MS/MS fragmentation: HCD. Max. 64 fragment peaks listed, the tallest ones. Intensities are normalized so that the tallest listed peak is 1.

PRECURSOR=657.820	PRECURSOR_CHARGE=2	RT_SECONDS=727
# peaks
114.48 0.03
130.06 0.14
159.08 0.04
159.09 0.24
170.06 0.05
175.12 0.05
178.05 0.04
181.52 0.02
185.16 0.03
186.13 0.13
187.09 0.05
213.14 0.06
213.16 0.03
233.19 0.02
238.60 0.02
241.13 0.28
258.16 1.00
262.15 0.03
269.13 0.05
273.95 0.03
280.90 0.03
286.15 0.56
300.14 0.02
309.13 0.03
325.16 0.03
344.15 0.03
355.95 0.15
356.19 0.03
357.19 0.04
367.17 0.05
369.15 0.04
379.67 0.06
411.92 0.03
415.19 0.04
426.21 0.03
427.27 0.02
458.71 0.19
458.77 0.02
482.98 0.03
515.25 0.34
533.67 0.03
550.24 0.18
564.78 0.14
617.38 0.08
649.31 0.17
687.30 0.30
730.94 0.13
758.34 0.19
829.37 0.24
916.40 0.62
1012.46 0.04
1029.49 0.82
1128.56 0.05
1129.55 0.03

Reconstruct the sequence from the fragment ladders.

At charge 2+, a precursor m/z of 657.820 gives a neutral mass of 1313.625 Da.

y-ion ladder, read starting at the C-terminus, from H2O plus a proton (19.018):
y1 175.12: +156.10 = R
y2 262.15: +87.03 = S
y4 550.24: +288.09 = a gap that may be C(+57.02) + Q (this step gives no order)
y5 687.30: +137.06 = H
y6 758.34: +71.04 = A
y7 829.37: +71.03 = A
y8 916.40: +87.03 = S
y9 1029.49: +113.09 = L/I
y10 1128.56: +99.07 = V
End of the y ladder to MH+: 186.07 = W

So far the sequence reads WVLSAAH[gap 288.09]SR, with masses in place of the unread parts. Leu and Ile weigh the same, so both are written L.

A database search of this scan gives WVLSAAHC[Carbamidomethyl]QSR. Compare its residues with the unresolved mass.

The gap of 288.09 is C[Carbamidomethyl]Q, calculated 288.089.
Total: 1313.630 Da calculated, 1313.625 Da from the precursor.

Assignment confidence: confident
Matched peaks: 159.09 [imm(W)]; 175.12 [y1]; 185.16 [int(VL-CO)]; 213.16 [int(VL)]; 258.16 [a2]; 262.15 [y2]; 286.15 [b2]; 344.15 [y5²⁺]; 367.17 [int(SAAH)]; 379.67 [y6²⁺]; 415.19 [y7²⁺]; 458.71 [y8²⁺]; 515.25 [y9²⁺]; 550.24 [y4]; 564.78 [y10²⁺]; 649.31 [precursor-NH3²⁺]; 687.30 [y5]; 758.34 [y6]; 829.37 [y7]; 916.40 [y8]; 1012.46 [y9-NH3]; 1029.49 [y9]; 1128.56 [y10]